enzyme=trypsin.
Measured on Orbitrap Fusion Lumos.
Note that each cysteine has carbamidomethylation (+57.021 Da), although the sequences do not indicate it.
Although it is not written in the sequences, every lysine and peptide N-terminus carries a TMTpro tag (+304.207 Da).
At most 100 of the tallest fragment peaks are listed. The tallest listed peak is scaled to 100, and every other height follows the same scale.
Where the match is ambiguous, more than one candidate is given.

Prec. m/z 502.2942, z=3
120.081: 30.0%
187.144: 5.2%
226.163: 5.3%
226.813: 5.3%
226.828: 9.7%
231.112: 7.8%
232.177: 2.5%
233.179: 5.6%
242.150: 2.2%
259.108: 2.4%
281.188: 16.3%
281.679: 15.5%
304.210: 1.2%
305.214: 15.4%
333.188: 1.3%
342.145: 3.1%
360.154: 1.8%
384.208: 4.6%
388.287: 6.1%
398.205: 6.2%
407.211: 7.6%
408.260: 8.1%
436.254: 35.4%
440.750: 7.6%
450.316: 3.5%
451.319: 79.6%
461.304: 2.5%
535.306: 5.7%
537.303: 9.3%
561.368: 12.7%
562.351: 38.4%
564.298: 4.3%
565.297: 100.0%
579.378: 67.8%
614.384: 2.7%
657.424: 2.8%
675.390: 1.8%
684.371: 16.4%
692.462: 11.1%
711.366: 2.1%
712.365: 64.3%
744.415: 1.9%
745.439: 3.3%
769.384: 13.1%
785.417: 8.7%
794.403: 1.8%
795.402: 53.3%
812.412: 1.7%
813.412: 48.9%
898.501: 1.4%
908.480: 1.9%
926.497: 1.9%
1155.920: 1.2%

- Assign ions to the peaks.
  Imm-F at 120.081; y1²⁺ at 226.163; int IQ at 242.150; y2-NH3²⁺ at 281.679; tag ion at 305.214; a1 at 408.260; b1 at 436.254; y1 at 451.319; a2 at 537.303; y2-H2O at 561.368; y2-NH3 at 562.351; b2 at 565.297; y2 at 579.378; a3 at 684.371; y3 at 692.462; b3 at 712.365; a4 at 785.417; b4-H2O at 795.402; b4 at 813.412; a5 at 898.501; b5-H2O at 908.480; b5 at 926.497

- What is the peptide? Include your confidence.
  MEFTIQK
P(correct): 99%